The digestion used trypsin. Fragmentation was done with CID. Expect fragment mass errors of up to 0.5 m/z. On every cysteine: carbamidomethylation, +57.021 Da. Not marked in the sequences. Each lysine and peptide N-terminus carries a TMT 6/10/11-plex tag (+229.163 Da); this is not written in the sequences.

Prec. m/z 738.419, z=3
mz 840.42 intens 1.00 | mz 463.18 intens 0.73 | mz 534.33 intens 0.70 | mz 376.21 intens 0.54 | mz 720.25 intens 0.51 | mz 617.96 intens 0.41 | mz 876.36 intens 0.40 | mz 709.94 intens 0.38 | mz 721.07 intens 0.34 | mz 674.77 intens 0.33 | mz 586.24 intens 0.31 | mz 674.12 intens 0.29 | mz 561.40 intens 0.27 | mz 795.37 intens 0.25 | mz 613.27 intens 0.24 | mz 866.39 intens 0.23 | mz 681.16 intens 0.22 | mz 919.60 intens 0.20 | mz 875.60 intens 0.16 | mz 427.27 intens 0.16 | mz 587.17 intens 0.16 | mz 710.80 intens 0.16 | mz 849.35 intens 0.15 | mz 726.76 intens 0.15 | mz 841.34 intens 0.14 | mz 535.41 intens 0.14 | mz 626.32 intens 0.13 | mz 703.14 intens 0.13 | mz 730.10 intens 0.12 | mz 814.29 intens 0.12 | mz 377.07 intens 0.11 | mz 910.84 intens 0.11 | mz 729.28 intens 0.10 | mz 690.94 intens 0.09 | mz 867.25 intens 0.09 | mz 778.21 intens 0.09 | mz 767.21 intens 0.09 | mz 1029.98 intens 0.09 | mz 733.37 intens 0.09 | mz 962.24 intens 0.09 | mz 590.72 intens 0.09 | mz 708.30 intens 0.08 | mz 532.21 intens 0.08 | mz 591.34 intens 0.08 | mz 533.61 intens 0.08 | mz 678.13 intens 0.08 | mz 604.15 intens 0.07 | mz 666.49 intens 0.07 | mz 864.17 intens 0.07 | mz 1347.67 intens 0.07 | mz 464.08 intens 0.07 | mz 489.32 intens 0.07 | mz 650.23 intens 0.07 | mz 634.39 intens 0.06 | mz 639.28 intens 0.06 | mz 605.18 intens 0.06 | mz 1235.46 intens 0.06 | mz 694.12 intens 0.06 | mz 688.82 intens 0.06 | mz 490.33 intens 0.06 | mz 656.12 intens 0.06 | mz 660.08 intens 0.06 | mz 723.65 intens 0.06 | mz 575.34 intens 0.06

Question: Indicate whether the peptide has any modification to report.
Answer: The answer is no.

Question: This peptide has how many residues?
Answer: 15 residues in total.

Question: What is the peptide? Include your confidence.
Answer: TFLCIQELIANFASK - 0.99

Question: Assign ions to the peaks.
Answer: y1 376.21, y2 463.18, y3 534.33, y5 795.37, y6 866.39, b3 591.34, b7^2 561.40, b8^2 617.96, b9 1347.67, b9^2 674.77, b10^2 709.94, b11^2 767.21, b12^2 840.42, b13^2 876.36, b14^2 919.60, y6-17 849.35, y10-18^2 666.49, b4-18 733.37, y1 M+1 377.07, y2 M+1 464.08, y3 M+1 535.41, y6 M+1 867.25

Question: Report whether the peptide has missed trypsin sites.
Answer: No missed cleavages.